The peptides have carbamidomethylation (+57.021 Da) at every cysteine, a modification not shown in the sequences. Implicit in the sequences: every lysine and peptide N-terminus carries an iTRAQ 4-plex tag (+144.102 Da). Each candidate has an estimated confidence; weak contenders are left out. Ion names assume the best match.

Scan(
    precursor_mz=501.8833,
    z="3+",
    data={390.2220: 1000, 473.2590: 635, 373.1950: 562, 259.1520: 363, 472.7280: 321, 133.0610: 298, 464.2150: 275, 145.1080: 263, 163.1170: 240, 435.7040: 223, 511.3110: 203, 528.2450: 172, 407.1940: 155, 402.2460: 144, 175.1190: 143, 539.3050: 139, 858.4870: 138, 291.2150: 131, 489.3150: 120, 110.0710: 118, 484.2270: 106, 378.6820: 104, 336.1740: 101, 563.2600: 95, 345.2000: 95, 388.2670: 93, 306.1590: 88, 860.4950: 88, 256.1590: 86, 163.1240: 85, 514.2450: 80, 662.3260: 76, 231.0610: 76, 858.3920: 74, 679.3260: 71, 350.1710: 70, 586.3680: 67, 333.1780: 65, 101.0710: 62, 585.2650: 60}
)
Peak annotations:
- y1 +N, 133.0610
- b3 +ISG, 402.2460
- b4 +H, 539.3050
- b5^2+ +C, 350.1710
- b6^2+ +G, 378.6820
- b7^2+ +G, 407.1940
- b8^2+ +G, 435.7040
- b9^2+ +G, 464.2150
- b10^2+ +Q, 528.2450
- b11^2+ +N, 585.2650
- y2-NH3, 231.0610
- a4, 511.3110
- imm(Q), 101.0710
- imm(H), 110.0710
- cleaved tag, 145.1080
Candidates:
- ISGHCGGGGQNSDN (99%)
Modified residues: only the fixed ones
Elemental formula: C54[13C]3H90N21[15N]O24S
Bond coverage: 10 of 13
Protein: Beta-defensin 22 (Defb22, Q8BVC1)
Residues: 65-78
Organism: Mus musculus
Residues whose order the peaks leave open: I1-G3, S12-D13

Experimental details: The sample under study is from Mus musculus. The sample: material: sperm; itraq mix: Cmtm4 knockout and wild type. The proteins were cleaved with trypsin. Acquired on Q Exactive.